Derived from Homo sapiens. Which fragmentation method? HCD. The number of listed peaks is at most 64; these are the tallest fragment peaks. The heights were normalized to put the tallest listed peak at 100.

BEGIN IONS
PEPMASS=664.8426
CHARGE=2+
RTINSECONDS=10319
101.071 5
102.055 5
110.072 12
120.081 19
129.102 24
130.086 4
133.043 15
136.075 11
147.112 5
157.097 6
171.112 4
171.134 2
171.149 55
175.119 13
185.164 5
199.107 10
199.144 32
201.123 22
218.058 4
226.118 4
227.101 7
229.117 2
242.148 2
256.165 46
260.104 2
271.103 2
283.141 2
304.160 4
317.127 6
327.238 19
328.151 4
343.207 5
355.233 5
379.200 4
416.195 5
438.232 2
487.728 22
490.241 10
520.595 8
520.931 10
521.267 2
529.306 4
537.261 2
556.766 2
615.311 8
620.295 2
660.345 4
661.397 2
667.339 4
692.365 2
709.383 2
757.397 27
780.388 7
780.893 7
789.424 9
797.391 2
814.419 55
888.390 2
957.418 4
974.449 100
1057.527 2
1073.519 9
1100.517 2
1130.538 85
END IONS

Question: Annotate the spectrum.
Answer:
- y1 +R, 175.12
- y2 +E, 304.16
- y3 +W, 490.24
- y5 +GL, 660.35
- y6 +P, 757.40
- y6^2+, 379.20
- y7 +G, 814.42
- y8 +C[+57.0215], 974.45
- y8^2+, 487.73
- y9 +V, 1073.52
- y9^2+, 537.26
- y10 +G, 1130.54
- y11^2+ +V, 615.31
- b2 +VV, 199.14
- b3 +G, 256.17
- b4 +V, 355.23
- y7-NH3, 797.39
- y8-NH3, 957.42
- y10-H2O^2+, 556.77
- a2, 171.15
- a4, 327.24
- internal-VG-CO, 129.10
- internal-VG, 157.10
- internal-GL, 171.11
- internal-C[+57.0215]G, 218.06
- internal-VC[+57.0215], 260.10
- internal-GVC[+57.0215], 317.13
- internal-VGVC[+57.0215], 416.20
- immonium E, 102.06
- immonium C(cam), 133.04

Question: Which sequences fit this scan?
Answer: VVGVC[+57.0215]GPGLWER [99%]

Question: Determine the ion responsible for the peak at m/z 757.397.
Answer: Identity of m/z 757.397: y6 - the last 6 residues (PGLWER), charge 1+.